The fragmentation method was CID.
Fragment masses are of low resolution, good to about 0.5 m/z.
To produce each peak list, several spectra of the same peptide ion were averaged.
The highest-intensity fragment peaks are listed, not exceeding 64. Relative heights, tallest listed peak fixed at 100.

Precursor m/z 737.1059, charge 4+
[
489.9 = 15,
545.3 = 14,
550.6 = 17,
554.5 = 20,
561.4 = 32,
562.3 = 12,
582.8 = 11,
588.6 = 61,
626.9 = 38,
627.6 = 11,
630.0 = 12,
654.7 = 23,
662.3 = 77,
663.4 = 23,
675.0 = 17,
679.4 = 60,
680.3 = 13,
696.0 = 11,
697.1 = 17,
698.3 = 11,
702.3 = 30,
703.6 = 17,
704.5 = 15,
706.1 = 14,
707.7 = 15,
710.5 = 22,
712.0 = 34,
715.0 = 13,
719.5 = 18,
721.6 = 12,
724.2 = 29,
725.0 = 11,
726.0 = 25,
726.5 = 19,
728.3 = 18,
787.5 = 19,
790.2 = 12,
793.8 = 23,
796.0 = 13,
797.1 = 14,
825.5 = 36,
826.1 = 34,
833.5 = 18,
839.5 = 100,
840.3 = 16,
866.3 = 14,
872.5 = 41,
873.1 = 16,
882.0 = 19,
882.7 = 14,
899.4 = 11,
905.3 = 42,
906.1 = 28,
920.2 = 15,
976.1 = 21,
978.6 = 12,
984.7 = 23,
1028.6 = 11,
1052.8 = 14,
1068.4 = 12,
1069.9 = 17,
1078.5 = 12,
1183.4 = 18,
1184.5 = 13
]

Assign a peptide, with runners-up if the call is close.
TMVVHEKQDDLGKGGNEESTKTGNAGSR
Reliability: very strong, 99%

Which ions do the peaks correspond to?
839.5 → y24+++
662.3 → y7
588.6 → y18+++
679.4 → b6-H2O
905.3 → y26+++
872.5 → y25+++
626.9 → y19+++
825.5 → b7 or y17++
561.4 → y6
984.7 → b18++
663.4 → y7 13C
882.0 → y18++
920.2 → b17++
797.1 → y16++
680.3 → b6-H2O 13C
1078.5 → b20++
562.3 → y6 13C
978.6 → y10

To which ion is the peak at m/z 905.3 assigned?
The ion observed at m/z 905.3 is y26+++. It represents the last 26 residues (VVHEKQDDLGKGGNEESTKTGNAGSR), charge 3+.

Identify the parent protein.
Superoxide dismutase [Cu-Zn] (Sod1, P07632), residues 117 to 144.

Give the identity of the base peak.
That's y24+++ at m/z 839.5, in other words the last 24 residues (HEKQDDLGKGGNEESTKTGNAGSR), charge 3+.

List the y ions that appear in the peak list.
y6, y7, y10, y16, y18, y19, y24, y25 and y26.